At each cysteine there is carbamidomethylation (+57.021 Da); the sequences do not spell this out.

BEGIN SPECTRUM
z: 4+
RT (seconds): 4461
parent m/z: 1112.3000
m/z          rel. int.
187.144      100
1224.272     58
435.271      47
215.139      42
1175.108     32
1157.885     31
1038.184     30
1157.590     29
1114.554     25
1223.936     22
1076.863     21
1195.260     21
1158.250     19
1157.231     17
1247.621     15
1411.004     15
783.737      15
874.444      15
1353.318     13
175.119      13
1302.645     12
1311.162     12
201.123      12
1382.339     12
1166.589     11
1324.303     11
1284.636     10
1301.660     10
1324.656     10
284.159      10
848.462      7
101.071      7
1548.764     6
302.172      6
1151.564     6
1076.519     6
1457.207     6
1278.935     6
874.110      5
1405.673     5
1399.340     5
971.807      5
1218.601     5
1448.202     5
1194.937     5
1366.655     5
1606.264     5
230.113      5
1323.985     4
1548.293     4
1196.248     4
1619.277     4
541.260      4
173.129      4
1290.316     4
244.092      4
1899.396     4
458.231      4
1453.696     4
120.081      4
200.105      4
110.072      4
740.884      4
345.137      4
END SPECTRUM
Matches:
* TLSSSTQASIEIDSLYEGVDFYTSITRARFEELNADLFR as its M+1 isotope, probability 85%
Modified residues: none | Bond coverage: 16 of 38 | Order taken from the database: T1-L2, E11-I12, S14-E17, G18-D20, F21-R27, A28-E32, L33-D36, L37-F38
Labelled peaks: 175.12 (y1), 435.27 (y3), 848.46 (y7), 740.88 (y12++), 1175.11 (y19++), 783.74 (y19+++), 874.11 (y22+++), 1038.18 (y26+++), 1076.52 (y27+++), 1157.23 (y29+++), 1194.94 (y30+++), 1223.94 (y31+++), 1247.62 (y32+++), 1290.32 (y33+++), 1323.99 (y34+++), 1411.00 (y37+++), 215.14 (b2), 302.17 (b3), 1218.60 (b12), 1166.59 (y19-NH3++), 1301.66 (y22-H2O++), 1366.66 (y23-NH3++), 1448.20 (y24-NH3++), 284.16 (b3-H2O), 458.23 (b5-H2O), 187.14 (a2), 173.13 (internal LS-CO), 200.11 (internal QA), 201.12 (internal LS), 230.11 (internal TQ), 101.07 (Imm-Q), 120.08 (Imm-F), 874.44 (y22+++ 13C), 1076.86 (y27+++ 13C), 1224.27 (y31+++ 13C)

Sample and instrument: Sample species: Homo sapiens. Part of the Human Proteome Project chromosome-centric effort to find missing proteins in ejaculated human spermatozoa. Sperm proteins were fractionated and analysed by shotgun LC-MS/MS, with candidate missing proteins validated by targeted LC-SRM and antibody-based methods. Experimental condition: material: ejaculated spermatozoa. Digest: trypsin. The peptide ions were fragmented by HCD.